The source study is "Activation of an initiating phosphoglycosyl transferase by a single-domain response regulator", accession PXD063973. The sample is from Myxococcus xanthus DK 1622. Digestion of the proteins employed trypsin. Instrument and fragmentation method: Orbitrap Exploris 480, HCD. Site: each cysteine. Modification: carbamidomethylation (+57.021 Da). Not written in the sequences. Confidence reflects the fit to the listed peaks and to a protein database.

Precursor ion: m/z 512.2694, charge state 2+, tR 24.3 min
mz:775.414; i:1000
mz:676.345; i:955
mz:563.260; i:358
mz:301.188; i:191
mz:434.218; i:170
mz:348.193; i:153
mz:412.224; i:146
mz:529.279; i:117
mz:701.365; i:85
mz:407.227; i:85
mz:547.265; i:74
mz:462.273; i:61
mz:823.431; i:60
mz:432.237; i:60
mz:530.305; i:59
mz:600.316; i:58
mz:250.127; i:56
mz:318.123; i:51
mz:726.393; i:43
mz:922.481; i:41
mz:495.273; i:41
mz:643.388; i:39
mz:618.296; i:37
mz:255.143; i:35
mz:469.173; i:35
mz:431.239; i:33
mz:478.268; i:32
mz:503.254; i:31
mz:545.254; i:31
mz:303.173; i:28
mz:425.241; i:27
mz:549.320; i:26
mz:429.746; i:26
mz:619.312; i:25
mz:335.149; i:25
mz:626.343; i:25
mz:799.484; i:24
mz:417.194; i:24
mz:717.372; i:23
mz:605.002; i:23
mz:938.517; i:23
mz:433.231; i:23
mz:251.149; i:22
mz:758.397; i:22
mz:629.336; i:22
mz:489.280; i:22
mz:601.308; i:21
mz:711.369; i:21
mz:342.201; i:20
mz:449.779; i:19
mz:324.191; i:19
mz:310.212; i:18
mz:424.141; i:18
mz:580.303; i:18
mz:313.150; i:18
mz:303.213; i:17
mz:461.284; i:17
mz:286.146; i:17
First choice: TFVLEVCR
Match probability: 0.99
Mods: only the fixed ones | Elemental formula: C45H74N12O13S | Cleavages seen: 6 of 7 | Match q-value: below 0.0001 | Species: Myxococcus xanthus
Explained peaks: [(318.12, "y(2)-NH3"), (324.19, "VLE-H2O internal"), (335.15, "y(2)"), (342.20, "VLE internal"), (348.19, "b(3)"), (417.19, "y(3)-NH3"), (434.22, "y(3)"), (545.25, "y(4)-H2O"), (563.26, "y(4)"), (676.35, "y(5)"), (775.41, "y(6)"), (922.48, "y(7)")]